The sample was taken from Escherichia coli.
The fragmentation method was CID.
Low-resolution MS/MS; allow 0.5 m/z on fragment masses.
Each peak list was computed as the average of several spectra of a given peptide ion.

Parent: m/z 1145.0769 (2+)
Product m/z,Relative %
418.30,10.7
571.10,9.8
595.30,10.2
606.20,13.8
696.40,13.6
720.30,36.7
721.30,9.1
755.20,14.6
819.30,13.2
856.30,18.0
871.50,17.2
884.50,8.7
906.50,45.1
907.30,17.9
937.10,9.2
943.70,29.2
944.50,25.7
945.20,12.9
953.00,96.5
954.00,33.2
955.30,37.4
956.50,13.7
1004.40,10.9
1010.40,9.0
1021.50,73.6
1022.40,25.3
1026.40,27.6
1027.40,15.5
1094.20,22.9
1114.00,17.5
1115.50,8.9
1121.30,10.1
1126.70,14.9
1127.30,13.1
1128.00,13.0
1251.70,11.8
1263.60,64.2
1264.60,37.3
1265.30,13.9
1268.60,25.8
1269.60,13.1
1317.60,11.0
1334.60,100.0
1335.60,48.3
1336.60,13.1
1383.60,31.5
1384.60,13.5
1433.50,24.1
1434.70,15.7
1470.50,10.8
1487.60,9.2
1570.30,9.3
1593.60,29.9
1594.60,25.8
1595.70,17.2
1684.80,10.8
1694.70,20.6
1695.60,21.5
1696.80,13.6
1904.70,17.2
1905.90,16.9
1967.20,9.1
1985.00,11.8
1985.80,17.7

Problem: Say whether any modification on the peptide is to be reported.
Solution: The answer is yes: carbamidomethylation on C8.

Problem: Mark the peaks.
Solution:
| m/z | ion |
|---|---|
| 418.30 | y4 |
| 606.20 | y6 |
| 720.30 | y7 |
| 819.30 | y8 |
| 906.50 | y9 |
| 1021.50 | y10 |
| 1263.60 | y12 |
| 1334.60 | y13 |
| 1433.50 | y14 |
| 1593.60 | y15 |
| 1694.70 | y16 |
| 1904.70 | y18 |
| 953.00 | y18++ |
| 1010.40 | y19++ |
| 595.30 | b6 |
| 696.40 | b7 |
| 856.30 | b8 |
| 955.30 | b9 |
| 1026.40 | b10 |
| 1268.60 | b12 |
| 1383.60 | b13 |
| 1470.50 | b14 |
| 1985.00 | b19 |
| 1004.40 | y10-NH3 |
| 1317.60 | y13-NH3 |
| 721.30 | y7 13C |
| 1022.40 | y10 13C |
| 1027.40 | b10 13C |
| 1264.60 | y12 13C |
| 1269.60 | b12 13C |
| 1335.60 | y13 13C |
| 1384.60 | b13 13C |
| 1434.70 | y14 13C |
| 1594.60 | y15 13C |
| 1695.60 | y16 13C |
| 1985.80 | b19 13C |

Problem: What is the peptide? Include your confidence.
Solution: LGVDPLTC[Carbamidomethyl]VALEDSVNGMIASK, probability 0.99

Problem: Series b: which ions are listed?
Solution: b6, b7, b8, b9, b10, b12, b13, b14 and b19.